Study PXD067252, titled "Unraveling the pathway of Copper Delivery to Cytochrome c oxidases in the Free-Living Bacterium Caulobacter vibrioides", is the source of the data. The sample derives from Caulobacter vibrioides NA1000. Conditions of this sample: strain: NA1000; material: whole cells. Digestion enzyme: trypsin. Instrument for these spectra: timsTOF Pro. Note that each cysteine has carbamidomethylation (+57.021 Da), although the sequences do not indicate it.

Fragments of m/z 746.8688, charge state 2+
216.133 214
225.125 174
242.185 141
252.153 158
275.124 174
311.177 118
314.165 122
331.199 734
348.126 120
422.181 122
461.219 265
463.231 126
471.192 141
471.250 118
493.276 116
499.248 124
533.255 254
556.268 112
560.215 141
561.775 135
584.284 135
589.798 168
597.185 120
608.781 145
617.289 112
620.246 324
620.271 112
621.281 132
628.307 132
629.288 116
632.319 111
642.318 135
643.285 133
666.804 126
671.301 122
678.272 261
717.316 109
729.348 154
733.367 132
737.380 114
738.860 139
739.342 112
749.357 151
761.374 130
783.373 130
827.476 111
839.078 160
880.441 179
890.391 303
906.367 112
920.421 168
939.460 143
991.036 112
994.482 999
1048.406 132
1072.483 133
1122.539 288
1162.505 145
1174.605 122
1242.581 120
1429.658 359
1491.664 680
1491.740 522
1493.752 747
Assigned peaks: y5 (632.319); y6 +T (733.367); y7 +F (880.441); y9 +GG (994.482); y10 +Q (1122.539); y10(2+) (561.775); b5 (499.248); b6 +G (556.268); y2-H2O (242.185); y8-NH3 (920.421); y11-H2O(2+) (617.289)
What it could be: {"AGLEQGGFTQDELK": "90%"}
PTMs: none; Calculated monoisotopic mass: 1491.7205 Da; Cleavages seen: 6 of 13; Protein: 3-oxoadipate enol-lactonase/4-carboxymuconolactone decarboxylase (CCNA_02494, A0A0H3C984); Residues: 350-363; Protein's organism: Caulobacter vibrioides; Observed mass: 1491.723 Da; Order not fixed by the main ion series: A1-E4, Q10-K14